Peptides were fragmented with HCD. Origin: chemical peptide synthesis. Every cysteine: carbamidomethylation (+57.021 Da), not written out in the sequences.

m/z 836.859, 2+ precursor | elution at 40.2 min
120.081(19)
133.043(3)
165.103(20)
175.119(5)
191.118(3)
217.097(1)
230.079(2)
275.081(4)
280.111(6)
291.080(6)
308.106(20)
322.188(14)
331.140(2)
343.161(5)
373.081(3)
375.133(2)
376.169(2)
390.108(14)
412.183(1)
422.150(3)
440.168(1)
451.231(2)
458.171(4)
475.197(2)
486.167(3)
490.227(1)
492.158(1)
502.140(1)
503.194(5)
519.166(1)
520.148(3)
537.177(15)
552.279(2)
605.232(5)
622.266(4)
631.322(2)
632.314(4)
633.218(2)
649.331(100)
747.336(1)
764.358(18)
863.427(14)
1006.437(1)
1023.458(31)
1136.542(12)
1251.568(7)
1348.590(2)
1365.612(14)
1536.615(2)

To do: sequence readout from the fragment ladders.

The 2+ precursor ion, m/z 836.859, has neutral mass 1671.703 Da.

y series | from C-terminus | start H2O + H+ (19.018):
y1 175.119: +156.101 = R
y2 322.188: +147.069 = F
y3 451.231: +129.043 = E
y4 552.279: +101.048 = T
y5 649.331: +97.052 = P
y6 764.358: +115.027 = D
y7 863.427: +99.069 = V
y8 1023.458: +160.031 = C(+57.02)
y9 1136.542: +113.084 = L/I
y10 1251.568: +115.026 = D
y11 1365.612: +114.044 = N
Final y -> MH+: 307.10 = a gap that fits C(+57.02) + F (order open)

b series read N-terminus first; origin at a proton (1.007):
b2 308.106: +307.099 = a gap that fits C(+57.02) + F (order open)
b3 422.150: +114.044 = N
b4 537.177: +115.027 = D

Sequence with mass gaps: (307.099 Da)NDLCVDPTEFR. Mass does not tell L from I, so L stands for either.

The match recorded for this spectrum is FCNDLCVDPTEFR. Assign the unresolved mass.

- FC(cam): calculated 307.099, observed 307.099
Whole peptide: calculated 1671.702 Da, measured 1671.703.

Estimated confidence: very high
Identified fragments: 175.119 (y(1)), 322.188 (y(2)), 451.231 (y(3)), 552.279 (y(4)), 649.331 (y(5)), 764.358 (y(6)), 863.427 (y(7)), 1023.458 (y(8)), 1136.542 (y(9)), 1251.568 (y(10)), 1365.612 (y(11)), 308.106 (b(2)), 422.150 (b(3)), 537.177 (b(4)), 631.322 (y(5)-H2O), 747.336 (y(6)-NH3), 1006.437 (y(8)-NH3), 1348.590 (y(11)-NH3), 519.166 (b(4)-H2O), 520.148 (b(4)-NH3), 280.111 (a(2)), 230.079 (ND internal), 275.081 (CN internal), 343.161 (NDL internal), 375.133 (CVD internal), 390.108 (CND internal), 503.194 (CNDL internal), 120.081 (Imm-F), 133.043 (Imm-C(cam))